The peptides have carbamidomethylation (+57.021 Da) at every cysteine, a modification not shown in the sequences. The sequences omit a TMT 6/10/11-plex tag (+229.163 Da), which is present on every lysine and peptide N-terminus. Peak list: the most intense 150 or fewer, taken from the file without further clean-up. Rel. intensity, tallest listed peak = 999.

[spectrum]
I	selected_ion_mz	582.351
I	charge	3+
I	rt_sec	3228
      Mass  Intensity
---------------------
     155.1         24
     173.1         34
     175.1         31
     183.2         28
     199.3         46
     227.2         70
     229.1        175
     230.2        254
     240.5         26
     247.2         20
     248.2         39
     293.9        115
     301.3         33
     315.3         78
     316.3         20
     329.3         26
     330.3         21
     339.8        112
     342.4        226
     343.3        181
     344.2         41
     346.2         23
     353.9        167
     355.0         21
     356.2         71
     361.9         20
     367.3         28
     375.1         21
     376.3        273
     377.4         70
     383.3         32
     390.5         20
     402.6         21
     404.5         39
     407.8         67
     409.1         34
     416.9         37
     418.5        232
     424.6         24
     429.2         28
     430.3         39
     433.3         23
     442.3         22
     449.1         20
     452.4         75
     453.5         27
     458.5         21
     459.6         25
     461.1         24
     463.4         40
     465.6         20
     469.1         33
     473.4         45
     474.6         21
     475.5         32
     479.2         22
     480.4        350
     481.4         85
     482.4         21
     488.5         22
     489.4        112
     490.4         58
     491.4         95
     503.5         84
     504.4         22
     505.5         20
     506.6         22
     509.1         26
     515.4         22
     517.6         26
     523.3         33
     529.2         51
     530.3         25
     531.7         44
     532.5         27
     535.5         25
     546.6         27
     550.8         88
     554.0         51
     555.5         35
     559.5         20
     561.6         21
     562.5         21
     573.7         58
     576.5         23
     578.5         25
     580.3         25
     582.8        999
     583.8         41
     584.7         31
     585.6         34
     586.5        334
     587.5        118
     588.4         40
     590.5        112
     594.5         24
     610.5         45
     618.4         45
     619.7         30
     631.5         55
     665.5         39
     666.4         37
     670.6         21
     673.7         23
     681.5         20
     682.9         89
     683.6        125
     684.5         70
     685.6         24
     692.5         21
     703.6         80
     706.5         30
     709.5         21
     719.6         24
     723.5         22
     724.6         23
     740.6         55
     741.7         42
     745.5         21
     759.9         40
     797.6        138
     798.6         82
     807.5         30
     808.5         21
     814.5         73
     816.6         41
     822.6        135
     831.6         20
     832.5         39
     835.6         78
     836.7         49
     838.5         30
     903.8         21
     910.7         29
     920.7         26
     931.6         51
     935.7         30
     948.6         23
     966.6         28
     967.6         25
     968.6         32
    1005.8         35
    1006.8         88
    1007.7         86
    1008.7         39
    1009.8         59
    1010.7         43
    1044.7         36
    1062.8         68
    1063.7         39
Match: LHPEELGGPPLK
Conf.: high
Alternatives: none
PTMs: only the fixed ones
Intensity explained: 35%
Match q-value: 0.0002
Observed mass: 1744.031 Da
Interpreted peaks: 293.9 y3²⁺, 315.3 a1, 342.4 y4²⁺, 353.9 b4²⁺, 376.3 y1, 377.4 y1 13C, 418.5 b5²⁺, 452.4 a2, 480.4 b2, 481.4 b2 13C, 489.4 y2, 503.5 b7²⁺, 559.5 b3-H2O, 586.5 y3, 587.5 y3 13C, 665.5 y4-H2O, 683.6 y4, 684.5 y4 13C, 706.5 b4, 723.5 y5-NH3, 740.6 y5, 797.6 y6, 798.6 y6 13C, 807.5 a5, 835.6 b5, 836.7 b5 13C, 910.7 y7, 948.6 b6, 1044.7 b8-H2O

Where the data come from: Organism(s): Homo sapiens. The protein sample was treated with trypsin for digestion. Fragmentation was carried out by HCD, with Orbitrap Fusion as the instrument. Expect fragment mass errors of up to 0.5 m/z.